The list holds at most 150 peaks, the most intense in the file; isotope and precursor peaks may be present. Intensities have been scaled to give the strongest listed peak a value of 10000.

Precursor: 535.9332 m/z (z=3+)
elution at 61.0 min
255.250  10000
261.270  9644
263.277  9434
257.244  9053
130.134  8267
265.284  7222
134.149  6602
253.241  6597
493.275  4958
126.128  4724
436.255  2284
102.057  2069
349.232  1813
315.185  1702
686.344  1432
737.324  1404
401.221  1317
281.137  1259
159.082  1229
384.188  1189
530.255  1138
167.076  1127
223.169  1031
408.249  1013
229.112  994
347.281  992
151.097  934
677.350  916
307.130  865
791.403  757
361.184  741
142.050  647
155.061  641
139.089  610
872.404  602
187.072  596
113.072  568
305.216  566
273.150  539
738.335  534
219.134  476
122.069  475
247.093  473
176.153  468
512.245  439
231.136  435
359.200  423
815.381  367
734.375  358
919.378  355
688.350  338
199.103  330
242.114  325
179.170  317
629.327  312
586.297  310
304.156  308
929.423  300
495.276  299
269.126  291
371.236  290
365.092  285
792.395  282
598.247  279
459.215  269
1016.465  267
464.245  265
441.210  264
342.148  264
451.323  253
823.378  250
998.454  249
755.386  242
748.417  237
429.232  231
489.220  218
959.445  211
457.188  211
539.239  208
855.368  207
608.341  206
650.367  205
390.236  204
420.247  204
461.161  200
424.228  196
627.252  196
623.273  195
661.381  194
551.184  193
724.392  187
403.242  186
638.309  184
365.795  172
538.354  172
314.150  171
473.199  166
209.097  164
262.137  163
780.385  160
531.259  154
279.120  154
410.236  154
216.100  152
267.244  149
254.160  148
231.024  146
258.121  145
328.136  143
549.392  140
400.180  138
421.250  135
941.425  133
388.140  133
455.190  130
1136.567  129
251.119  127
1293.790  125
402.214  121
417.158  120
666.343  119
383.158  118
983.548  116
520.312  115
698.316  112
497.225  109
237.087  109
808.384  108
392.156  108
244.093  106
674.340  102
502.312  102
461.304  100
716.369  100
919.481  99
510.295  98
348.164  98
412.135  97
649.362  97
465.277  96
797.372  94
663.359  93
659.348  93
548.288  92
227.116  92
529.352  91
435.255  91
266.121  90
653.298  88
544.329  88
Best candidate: (+304.21)-MGPSGGEGVEPER
ID confidence: 99%
Runners-up: none close
Modified residues: a TMTpro tag on the N-terminus; Precursor error: -0.7 ppm; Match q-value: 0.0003; Neutral mass: 1604.778 Da
Explained peaks: tag reporter = 126.128; tag reporter = 130.134; tag reporter = 134.149; y2 = 304.156; intact tag = 305.216; y3-NH3 = 384.188; y3 = 401.221; b1 = 436.255; a2 = 465.277; b2 = 493.275; y4-H2O = 512.245; y4 = 530.255; y4 iso1 = 531.259; y5 = 629.327; a4 = 649.362; b4-H2O = 659.348; b4 = 677.350; y6 = 686.344; b5-H2O = 716.369; b5 = 734.375; b6 = 791.403; y7-H2O = 797.372; y7 = 815.381; y8-NH3 = 855.368; y8 = 872.404; y9 = 929.423; b8-H2O = 959.445; y10-H2O = 998.454; y10 = 1016.465

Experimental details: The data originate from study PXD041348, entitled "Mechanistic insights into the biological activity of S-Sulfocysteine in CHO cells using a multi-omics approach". The origin of the sample is Cricetulus griseus. Experimental condition: run type: fraction series; strain: CHO-K1 GS; material: cells; extract: tryptic peptides, high pH reversed-phase fraction; fraction: fraction 1. The protein sample was treated with trypsin for digestion. The mass spectrometer used for acquisition was timsTOF Pro.